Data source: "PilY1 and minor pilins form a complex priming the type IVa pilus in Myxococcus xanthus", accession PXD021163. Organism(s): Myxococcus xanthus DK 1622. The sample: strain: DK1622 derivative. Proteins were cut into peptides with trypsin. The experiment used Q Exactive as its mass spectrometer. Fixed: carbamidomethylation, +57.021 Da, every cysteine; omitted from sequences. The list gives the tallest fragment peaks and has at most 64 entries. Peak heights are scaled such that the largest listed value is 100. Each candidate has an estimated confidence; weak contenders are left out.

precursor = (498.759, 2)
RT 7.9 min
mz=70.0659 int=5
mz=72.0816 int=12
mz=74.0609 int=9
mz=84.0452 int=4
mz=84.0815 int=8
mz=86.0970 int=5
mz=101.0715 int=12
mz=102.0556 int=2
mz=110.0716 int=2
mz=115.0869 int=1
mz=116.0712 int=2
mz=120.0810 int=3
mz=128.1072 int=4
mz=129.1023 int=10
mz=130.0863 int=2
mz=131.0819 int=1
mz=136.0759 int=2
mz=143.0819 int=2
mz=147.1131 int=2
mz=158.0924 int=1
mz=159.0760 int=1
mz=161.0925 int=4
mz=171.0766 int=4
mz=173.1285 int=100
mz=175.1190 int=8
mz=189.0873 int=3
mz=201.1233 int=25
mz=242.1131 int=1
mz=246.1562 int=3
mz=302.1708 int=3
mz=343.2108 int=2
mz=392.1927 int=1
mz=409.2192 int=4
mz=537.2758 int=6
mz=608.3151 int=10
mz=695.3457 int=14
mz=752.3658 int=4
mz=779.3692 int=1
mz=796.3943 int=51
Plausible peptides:
* TVTSAQYAR (0.99)
Modified residues: none; Share of listed intensity explained: 83%; Cleavages seen: 7 of 8; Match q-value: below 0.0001; Neutral mass: 995.503 Da
Assignments:
* 173.13 = a2
* 796.39 = y7
* 201.12 = b2
* 695.35 = y6
* 72.08 = Imm-V
* 101.07 = Imm-Q
* 608.32 = y5
* 74.06 = a1
* 175.12 = y1
* 537.28 = y4
* 84.05 = Imm-Q-NH3
* 161.09 = internal-TS-CO
* 409.22 = y3
* 171.08 = internal-TS-H2O
* 246.16 = y2
* 189.09 = internal-TS
* 302.17 = b3
* 136.08 = Imm-Y
* 779.37 = y7-NH3
* 392.19 = y3-NH3
* 158.09 = y1-NH3
* 131.08 = internal-SA-CO
* 159.08 = internal-SA